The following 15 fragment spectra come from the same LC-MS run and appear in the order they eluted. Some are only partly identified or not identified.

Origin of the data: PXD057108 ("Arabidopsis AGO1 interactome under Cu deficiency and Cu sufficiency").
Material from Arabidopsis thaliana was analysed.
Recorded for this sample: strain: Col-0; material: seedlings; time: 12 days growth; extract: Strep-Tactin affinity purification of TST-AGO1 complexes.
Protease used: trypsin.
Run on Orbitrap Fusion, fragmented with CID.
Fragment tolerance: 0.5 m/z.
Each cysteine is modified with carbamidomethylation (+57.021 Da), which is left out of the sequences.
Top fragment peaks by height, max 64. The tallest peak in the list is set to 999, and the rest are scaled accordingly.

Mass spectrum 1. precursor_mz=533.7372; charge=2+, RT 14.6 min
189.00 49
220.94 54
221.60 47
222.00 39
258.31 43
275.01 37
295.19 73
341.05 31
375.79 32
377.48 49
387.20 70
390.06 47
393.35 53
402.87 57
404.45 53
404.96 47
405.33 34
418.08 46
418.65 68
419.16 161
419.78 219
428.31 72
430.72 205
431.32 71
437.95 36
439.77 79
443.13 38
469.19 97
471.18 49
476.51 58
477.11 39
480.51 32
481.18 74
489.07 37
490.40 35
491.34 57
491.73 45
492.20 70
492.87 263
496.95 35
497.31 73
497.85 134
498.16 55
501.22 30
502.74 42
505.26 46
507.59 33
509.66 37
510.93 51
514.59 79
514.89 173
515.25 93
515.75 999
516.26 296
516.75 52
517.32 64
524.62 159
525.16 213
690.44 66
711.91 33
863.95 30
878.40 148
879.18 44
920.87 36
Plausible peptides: {"TSSTNGEDQK": "99%"}
Bonds covered: 4 of 9
Assignments:
- b2+, 189.00
- y3+, 390.06
- y8-H2O++, 430.72
- b5+, 491.34
- y4-H2O+, 501.22
- p-H2O++, 524.62
- y6+, 690.44
- y8+, 878.40

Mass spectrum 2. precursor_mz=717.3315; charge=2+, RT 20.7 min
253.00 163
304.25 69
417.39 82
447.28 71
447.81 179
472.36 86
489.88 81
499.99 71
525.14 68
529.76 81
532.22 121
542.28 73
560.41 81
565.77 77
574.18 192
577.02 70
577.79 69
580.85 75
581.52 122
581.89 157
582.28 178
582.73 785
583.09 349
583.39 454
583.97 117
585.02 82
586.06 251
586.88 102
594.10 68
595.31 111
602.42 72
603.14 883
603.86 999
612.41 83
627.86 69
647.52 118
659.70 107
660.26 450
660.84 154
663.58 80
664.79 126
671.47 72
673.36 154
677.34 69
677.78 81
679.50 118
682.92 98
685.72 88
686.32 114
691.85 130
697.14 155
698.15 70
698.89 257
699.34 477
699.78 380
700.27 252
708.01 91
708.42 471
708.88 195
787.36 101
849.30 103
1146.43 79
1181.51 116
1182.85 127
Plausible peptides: {"DHSSSASDQSSVVK": "90%"}
Bonds covered: 4 of 13
Assignments:
- b2+, 253.00
- y6+, 647.52
- y13++, 660.26
- p-H2O++, 708.42
- b8+, 787.36
- y8+, 849.30
- y12+, 1181.51

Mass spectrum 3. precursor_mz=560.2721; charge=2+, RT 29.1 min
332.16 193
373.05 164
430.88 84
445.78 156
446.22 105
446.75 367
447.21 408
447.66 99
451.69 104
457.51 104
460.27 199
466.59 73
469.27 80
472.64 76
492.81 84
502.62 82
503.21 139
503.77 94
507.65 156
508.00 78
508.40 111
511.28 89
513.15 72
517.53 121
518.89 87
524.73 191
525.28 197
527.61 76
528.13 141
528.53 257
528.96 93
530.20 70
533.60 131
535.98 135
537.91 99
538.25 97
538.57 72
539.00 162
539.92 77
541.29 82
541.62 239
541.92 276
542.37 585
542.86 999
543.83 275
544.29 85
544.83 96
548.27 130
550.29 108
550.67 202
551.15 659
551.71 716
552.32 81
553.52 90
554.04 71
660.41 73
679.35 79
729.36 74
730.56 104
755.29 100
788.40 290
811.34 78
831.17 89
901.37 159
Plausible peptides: {"M(+15.99)AIDNVSPEK": "98%"}
Bonds covered: 4 of 9
Assignments:
- b3+, 332.16
- b4+, 447.21
- y4+, 460.27
- y5-H2O+, 541.29
- p-H2O++, 551.15
- b6+, 660.41
- b7-H2O+, 729.36
- y7+, 788.40
- y8+, 901.37

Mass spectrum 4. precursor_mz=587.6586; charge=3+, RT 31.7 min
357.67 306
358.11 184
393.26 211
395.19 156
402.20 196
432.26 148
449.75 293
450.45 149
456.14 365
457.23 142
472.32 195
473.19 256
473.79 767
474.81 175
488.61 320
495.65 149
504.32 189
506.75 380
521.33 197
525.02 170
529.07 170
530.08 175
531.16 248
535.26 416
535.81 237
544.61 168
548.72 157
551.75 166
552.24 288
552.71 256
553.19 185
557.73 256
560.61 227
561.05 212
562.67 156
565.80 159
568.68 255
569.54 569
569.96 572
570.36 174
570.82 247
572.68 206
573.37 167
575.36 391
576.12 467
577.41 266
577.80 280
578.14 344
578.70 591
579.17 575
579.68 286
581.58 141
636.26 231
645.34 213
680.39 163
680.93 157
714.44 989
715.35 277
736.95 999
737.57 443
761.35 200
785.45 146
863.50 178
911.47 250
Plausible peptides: {"CKITASSDLAPVKGSVK": "90%"}
Bonds covered: 5 of 16
Assignments:
- y8++, 393.26
- b3+, 402.20
- b8++, 432.26
- y9++, 449.75
- b9++, 488.61
- y14++, 680.39
- y7+, 714.44
- y7+ M+1, 715.35
- y15++, 736.95
- y8+, 785.45
- b8+, 863.50

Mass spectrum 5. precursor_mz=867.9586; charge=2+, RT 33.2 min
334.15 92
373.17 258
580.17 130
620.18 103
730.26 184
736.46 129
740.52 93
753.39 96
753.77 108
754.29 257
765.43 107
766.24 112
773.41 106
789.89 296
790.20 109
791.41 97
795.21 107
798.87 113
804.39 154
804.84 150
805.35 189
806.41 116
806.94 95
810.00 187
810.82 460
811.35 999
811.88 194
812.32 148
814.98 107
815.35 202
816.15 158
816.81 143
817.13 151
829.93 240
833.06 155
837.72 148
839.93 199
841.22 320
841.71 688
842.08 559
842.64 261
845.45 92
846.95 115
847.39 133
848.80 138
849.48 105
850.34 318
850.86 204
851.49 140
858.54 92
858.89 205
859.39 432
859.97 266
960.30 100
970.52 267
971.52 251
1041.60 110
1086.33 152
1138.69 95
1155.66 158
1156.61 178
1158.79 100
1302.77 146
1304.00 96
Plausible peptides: {"YIGVFGKPENEKPEK": "90%"}
Bonds covered: 5 of 14
Assignments:
- b3+, 334.15
- y3+, 373.17
- b5+, 580.17
- b7+, 765.43
- b8-NH3+, 845.45
- p-H2O++, 859.39
- y8+, 970.52
- y10+, 1155.66
- y11+, 1302.77

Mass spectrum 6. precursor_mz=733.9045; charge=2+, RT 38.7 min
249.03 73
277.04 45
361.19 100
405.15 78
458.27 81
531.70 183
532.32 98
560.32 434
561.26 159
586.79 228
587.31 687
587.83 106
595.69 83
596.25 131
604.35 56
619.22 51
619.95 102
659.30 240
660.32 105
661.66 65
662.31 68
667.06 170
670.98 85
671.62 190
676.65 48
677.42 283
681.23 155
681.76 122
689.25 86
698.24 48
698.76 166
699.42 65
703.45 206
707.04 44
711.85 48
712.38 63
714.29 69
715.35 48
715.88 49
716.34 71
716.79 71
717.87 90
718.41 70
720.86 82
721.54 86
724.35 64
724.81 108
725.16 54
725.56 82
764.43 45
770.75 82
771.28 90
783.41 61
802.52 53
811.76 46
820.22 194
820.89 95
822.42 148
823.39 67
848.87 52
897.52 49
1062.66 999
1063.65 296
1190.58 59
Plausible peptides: {"LYQPYVVKDSVR": "99%"}
Bonds covered: 7 of 11
Assignments:
- b2+, 277.04
- y3+, 361.19
- b3+, 405.15
- y4-H2O+, 458.27
- y5-NH3+ or y10-H2O++, 587.31
- y5+, 604.35
- y11++, 677.42
- y6+, 703.45
- p-H2O++, 724.81
- b6+, 764.43
- y7+, 802.52
- y9+, 1062.66
- y9+ M+1, 1063.65
- y10+, 1190.58

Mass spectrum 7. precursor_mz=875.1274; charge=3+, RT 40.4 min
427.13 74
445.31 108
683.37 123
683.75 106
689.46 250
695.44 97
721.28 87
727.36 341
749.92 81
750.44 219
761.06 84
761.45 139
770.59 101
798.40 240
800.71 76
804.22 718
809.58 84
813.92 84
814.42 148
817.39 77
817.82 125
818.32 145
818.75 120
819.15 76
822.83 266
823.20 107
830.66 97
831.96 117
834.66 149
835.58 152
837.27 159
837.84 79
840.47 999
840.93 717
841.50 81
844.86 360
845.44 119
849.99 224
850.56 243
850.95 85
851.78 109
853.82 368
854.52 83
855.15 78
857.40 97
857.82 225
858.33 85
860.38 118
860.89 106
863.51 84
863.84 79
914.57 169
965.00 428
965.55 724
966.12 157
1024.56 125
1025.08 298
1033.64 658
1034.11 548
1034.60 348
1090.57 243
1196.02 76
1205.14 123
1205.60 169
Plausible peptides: {"TITEIHTEAEKNLGLRPGATANMR": "90%"}
Bonds covered: 9 of 23
Assignments:
- b4-H2O+, 427.13
- b4+, 445.31
- b6+, 695.44
- y20+++, 727.36
- y14++, 749.92
- y22+++, 804.22
- y15++, 814.42
- y8+, 817.39
- y16++, 849.99
- y17++, 914.57
- y18++, 965.00
- y19++, 1033.64
- y20++, 1090.57
- y22-H2O++, 1196.02
- y22++, 1205.60

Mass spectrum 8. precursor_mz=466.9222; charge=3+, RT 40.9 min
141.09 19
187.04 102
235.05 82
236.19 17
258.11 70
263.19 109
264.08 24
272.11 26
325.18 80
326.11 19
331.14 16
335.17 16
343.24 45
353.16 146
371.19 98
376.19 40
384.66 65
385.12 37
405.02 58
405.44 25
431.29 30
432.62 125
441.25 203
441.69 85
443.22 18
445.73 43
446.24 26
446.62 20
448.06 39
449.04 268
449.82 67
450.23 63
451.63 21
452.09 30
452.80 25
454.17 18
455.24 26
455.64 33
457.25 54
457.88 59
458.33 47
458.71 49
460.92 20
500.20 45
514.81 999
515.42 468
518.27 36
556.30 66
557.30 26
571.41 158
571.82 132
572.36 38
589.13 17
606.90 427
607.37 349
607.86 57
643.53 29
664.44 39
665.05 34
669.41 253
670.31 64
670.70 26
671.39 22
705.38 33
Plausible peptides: {"ADALFIPRENPR": "99%"}
Bonds covered: 7 of 11
Assignments:
- b2+, 187.04
- b3+, 258.11
- y2+, 272.11
- b4-H2O+, 353.16
- b4+, 371.19
- y6++, 384.66
- y7++, 441.25
- b5-H2O+, 500.20
- y8++, 514.81
- b5+, 518.27
- y9++, 571.41
- y10++, 606.90
- y11++, 664.44

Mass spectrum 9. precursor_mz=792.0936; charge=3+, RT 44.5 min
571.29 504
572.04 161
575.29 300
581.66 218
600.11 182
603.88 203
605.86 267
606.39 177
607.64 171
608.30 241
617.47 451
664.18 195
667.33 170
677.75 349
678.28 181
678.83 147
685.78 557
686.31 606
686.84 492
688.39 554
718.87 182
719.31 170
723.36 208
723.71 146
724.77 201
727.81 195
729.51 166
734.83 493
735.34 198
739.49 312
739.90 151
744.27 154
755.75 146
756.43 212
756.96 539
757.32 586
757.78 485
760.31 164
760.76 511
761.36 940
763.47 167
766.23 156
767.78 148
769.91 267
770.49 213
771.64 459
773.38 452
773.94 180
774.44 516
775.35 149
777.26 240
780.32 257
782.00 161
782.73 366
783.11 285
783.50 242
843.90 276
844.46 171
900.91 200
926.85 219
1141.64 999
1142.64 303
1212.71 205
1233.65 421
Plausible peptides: {"KLKEENGLSYAPDQILVSNGAK": "60%"}
Assignments:
- y11++, 571.29
- y6+, 575.29
- b11++, 617.47
- y7+, 688.39
- b15++, 843.90
- y11+, 1141.64
- y11+ M+1, 1142.64
- y12+, 1212.71
- b11+, 1233.65

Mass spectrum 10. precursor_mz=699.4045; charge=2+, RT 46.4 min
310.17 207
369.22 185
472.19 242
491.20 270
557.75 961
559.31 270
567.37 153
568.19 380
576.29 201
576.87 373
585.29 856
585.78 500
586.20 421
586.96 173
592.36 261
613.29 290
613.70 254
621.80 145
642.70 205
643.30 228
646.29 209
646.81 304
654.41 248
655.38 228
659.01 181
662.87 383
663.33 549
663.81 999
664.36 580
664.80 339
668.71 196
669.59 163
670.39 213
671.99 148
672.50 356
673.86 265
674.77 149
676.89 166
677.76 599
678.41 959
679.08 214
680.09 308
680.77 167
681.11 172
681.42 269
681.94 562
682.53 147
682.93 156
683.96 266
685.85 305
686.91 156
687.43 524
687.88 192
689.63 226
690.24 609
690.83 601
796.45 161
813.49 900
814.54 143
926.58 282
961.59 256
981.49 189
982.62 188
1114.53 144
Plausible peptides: {"LDQDILSPLAGKK": "90%"}
Bonds covered: 4 of 12
Assignments:
- b4+, 472.19
- b5+, 585.29
- y11++, 585.78
- y6+, 613.29
- a6+, 670.39
- b6-NH3+, 681.42
- p-H2O++, 690.24
- y8-NH3+, 796.45
- y8+, 813.49
- y8+ M+1, 814.54
- y9+, 926.58

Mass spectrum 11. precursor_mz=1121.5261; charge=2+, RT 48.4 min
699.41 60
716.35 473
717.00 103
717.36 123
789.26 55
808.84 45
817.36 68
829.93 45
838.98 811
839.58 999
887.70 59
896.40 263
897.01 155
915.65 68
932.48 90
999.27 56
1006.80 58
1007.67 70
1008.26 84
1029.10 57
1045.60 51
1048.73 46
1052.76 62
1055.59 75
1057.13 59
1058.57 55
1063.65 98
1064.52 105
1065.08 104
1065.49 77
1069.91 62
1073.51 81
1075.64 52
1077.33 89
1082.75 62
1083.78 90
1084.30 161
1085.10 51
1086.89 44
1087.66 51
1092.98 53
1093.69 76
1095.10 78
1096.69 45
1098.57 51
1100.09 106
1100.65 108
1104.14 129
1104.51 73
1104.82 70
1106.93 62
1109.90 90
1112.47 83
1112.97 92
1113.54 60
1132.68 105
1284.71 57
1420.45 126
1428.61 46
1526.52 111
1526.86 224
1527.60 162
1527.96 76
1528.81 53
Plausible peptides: {"GMFDDTRSSISISEPGSQTAR": "90%"}
Bonds covered: 6 of 20
Assignments:
- y7+, 716.35
- y16++, 838.98
- y17++, 896.40
- y9+, 932.48
- y10+, 1045.60
- p-H2O++, 1112.47
- y11+, 1132.68
- b14+, 1526.86

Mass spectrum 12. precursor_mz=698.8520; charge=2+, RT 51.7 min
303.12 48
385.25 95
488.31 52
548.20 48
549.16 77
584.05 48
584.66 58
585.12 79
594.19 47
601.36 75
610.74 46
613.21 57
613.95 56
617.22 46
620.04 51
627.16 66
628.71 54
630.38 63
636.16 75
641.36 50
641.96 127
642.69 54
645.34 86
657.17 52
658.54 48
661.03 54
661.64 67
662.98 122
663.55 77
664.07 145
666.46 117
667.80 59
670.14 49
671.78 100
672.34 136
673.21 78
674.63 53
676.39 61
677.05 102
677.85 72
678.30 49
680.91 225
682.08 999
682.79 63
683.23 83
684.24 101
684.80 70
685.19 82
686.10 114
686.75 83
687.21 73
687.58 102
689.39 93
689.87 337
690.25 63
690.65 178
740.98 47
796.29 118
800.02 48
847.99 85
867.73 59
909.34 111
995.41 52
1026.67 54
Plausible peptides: {"SSSILLDSDFNAK": "90%"}
Bonds covered: 3 of 12
Assignments:
- b5+, 488.31
- y5+, 594.19
- b6+, 601.36
- p-H2O++, 689.87
- y7+, 796.29
- y8+, 909.34

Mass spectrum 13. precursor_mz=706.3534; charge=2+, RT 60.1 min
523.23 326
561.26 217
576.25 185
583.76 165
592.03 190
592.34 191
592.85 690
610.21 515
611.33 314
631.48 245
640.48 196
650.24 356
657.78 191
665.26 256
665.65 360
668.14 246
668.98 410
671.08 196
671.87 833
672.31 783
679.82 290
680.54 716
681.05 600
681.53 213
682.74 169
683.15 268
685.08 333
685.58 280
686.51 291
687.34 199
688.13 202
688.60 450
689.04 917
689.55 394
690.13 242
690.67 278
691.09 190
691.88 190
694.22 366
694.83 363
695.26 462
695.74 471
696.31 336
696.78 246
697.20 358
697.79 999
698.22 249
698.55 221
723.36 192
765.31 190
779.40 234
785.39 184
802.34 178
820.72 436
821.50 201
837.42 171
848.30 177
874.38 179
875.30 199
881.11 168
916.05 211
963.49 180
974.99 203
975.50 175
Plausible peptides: {"GQNFELLSFGSGR": "90%"}
Bonds covered: 4 of 12
Assignments:
- y5+, 523.23
- b5+, 576.25
- y6+, 610.21
- p-H2O++, 697.20
- y7+, 723.36
- b7+, 802.34

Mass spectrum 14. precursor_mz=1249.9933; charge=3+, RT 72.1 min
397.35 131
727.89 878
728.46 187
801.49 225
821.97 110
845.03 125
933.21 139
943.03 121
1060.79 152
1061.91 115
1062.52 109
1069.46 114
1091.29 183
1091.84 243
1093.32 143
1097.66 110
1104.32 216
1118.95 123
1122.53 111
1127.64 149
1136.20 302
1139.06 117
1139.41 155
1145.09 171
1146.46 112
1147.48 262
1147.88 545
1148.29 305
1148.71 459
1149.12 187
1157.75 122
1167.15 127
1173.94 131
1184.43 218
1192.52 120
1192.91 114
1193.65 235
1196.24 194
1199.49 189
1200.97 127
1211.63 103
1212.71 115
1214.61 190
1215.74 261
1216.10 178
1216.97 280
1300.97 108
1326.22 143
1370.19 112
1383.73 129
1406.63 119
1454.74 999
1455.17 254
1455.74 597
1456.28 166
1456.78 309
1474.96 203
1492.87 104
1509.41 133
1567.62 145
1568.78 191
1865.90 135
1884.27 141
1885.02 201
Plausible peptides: {"KMQIGSGVPYSPLSPLDIPTVIPPSDTPQSEVLER": "60%"}
Assignments:
- y13++, 727.89
- b8+, 801.49
- y17++, 933.21
- b21++, 1091.29
- b22++, 1147.88
- y24++, 1300.97
- y13+, 1454.74
- y14+, 1567.62

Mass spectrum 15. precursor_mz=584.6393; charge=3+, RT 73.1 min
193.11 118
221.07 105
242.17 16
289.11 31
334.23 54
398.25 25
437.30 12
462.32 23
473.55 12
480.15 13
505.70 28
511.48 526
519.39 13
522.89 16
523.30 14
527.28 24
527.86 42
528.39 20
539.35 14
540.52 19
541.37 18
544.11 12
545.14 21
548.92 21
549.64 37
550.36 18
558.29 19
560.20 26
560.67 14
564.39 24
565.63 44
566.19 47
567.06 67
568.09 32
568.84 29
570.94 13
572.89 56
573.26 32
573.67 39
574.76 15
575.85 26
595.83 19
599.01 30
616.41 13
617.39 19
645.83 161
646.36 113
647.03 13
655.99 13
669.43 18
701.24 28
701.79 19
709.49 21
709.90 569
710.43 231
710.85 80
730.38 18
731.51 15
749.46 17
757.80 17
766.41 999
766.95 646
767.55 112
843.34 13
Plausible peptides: {"GYLQDMLALVERESK": "90%"}
Bonds covered: 3 of 14
Assignments:
- a2+, 193.11
- b2+, 221.07
- b3+, 334.23
- b4+, 462.32
- y13+++, 511.48
- y11++, 645.83
- y12++, 709.90
- y13++, 766.41